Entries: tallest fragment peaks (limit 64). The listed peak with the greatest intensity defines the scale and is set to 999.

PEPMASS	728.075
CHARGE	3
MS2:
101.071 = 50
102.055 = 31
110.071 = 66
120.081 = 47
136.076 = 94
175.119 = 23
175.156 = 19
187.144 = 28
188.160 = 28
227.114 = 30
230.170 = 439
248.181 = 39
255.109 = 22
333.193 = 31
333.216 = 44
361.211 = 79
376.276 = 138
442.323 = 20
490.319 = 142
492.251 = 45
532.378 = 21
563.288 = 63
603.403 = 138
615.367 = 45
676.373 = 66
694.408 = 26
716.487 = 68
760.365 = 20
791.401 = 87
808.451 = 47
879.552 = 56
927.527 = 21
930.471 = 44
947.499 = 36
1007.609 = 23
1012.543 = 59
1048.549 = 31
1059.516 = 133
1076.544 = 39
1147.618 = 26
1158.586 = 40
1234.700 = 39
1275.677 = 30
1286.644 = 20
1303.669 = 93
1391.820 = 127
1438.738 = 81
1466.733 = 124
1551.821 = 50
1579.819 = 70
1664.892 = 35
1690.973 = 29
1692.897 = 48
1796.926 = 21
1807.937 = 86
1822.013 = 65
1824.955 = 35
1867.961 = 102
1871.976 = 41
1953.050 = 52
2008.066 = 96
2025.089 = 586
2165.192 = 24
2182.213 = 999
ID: (tmt)-MMALDREVQYLLNK(tmt) - 0.99
Mods: a TMT 6/10/11-plex tag on the N-terminus and a TMT 6/10/11-plex tag on K14
Molecular formula: C91[13C]8H166N22[15N]2O26S2
Bond coverage: 13 of 13
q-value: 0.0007
Protein's organism: Homo sapiens
Observed mass: 2181.203 Da
Order not fixed by the main ion series: none
Marked peaks: 101.07: imm. Q | 102.06: imm. E | 136.08: imm. Y | 230.17: whole tag | 333.22: a1 | 361.21: b1 | 376.28: y1 | 490.32: y2 | 492.25: b2 | 563.29: b3 | 603.40: y3 | 676.37: b4 | 716.49: y4 | 791.40: b5 | 879.55: y5 | 930.47: b6-NH3 | 947.50: b6 | 1007.61: y6 | 1048.55: a7 | 1059.52: b7-NH3 | 1076.54: b7 | 1158.59: b8-NH3 | 1275.68: a9 | 1286.64: b9-NH3 | 1303.67: b9 | 1391.82: y9 | 1438.74: a10 | 1466.73: b10 | 1551.82: a11 | 1579.82: b11 | 1690.97: y12 | 1692.90: b12 | 1822.01: y13 | 2182.21: parent

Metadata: Material from Homo sapiens was analysed. Recorded for this sample: material: esophageal biopsy; multiplexed: Barrett's esophagus, paired adjacent normal and non-Barrett's control biopsies. Digest: trypsin. Mass spectrometer: Q Exactive HF-X. Note that fragments of known charge are reported as if singly charged.